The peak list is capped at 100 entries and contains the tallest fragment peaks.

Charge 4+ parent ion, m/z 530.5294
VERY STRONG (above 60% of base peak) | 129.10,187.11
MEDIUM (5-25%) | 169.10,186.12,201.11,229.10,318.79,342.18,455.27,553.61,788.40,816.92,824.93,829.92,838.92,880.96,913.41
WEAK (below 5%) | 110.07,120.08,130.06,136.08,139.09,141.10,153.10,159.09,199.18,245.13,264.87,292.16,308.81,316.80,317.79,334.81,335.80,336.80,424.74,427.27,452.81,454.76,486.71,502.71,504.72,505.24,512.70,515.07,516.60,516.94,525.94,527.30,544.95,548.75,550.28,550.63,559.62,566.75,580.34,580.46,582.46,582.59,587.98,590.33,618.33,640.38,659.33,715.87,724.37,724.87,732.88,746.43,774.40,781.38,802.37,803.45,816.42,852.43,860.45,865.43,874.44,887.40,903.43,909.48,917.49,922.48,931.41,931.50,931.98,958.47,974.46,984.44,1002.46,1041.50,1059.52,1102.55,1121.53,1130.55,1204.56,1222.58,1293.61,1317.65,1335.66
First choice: GKPMIIYKGGTSREGGQTAPA - strong
Precursor mass error: -0.3 ppm
Matched intensity: 38%
Species: Homo sapiens
Residues whose order the peaks leave open: G1-K2, P3-I5, K8-G16, T18-A19, P20-A21
What each peak is: imm. Y (136.08); b2-NH3 (169.10); b2 (186.12); y2 (187.11); internal PMI (342.18); internal PMII (455.27); b5 (527.30); b16+++ (544.95); internal PMIIY (618.33); b6 (640.38); internal PMIIYK (746.43); y16-NH3++ (788.40); b7 (803.45); b16++ (816.92); b17++ (880.96); b18-H2O++ (922.48)

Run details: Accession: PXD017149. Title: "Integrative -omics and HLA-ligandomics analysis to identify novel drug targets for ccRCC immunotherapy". Material from Homo sapiens was analysed. Recorded for this sample: material: tumor tissue; clinical group: clear cell renal cell carcinoma; extract: HLA class II peptides (Tü39 and L243 immunoprecipitation). Measurement was carried out with no protease digestion. Fragmentation by HCD; spectra measured on LTQ Orbitrap.